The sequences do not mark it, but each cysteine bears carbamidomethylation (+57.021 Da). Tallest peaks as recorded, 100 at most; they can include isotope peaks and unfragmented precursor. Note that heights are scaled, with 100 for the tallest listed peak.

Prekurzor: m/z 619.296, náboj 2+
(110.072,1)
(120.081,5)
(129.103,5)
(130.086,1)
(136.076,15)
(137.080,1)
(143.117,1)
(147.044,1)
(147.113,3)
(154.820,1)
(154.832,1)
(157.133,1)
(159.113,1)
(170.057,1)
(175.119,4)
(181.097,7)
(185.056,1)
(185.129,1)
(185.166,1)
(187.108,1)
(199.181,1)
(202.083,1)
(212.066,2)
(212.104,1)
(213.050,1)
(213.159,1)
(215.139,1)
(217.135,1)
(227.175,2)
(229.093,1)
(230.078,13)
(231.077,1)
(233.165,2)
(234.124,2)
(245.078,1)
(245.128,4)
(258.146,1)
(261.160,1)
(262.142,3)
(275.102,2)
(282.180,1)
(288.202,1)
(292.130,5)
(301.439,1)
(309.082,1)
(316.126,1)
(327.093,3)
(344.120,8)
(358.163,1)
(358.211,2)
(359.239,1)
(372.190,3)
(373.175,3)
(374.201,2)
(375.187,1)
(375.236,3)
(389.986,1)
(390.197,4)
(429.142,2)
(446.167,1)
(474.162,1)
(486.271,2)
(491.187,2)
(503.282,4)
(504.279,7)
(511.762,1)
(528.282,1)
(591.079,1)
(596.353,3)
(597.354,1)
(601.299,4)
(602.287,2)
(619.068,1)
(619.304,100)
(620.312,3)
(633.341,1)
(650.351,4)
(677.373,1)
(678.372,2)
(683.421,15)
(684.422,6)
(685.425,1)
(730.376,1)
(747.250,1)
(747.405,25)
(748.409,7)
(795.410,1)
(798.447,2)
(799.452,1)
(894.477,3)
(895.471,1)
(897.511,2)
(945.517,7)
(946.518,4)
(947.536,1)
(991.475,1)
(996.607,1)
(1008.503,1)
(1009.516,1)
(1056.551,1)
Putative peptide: DNNFPFIQDK (confidence 0.99)
Molecular formula: C56H80N14O18
Matched intensity: 32%
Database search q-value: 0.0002
From protein: Galectin (lgals2a, Q6IQI2)
Protein positions: 74-83
Precursor neutral mass: 1236.577 Da
Residues whose order the peaks leave open: D1-N2
Peak assignments:
* 147.113 = y1
* 262.142 = y2
* 390.197 = y3
* 503.282 = y4
* 650.351 = y5
* 747.405 = y6
* 374.201 = y6²⁺
* 894.477 = y7
* 1008.503 = y8
* 230.078 = b2
* 344.120 = b3
* 491.187 = b4
* 129.103 = y1-H2O
* 130.086 = y1-NH3
* 372.190 = y3-H2O
* 373.175 = y3-NH3
* 730.376 = y6-NH3
* 991.475 = y8-NH3
* 212.066 = b2-H2O
* 213.050 = b2-NH3
* 327.093 = b3-NH3
* 474.162 = b4-NH3
* 202.083 = a2
* 316.126 = a3
* 358.211 = internal PFI
* 486.271 = internal PFIQ
* 601.299 = internal PFIQD
* 120.081 = imm(F)
* 748.409 = y6 M+1

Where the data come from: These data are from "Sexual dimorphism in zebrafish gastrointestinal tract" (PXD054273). Species: Danio rerio. Sample conditions: material: gastrointestinal tract. Proteolysis was carried out with trypsin. Mass spectrometer: Q Exactive HF. Fragmentation method: HCD.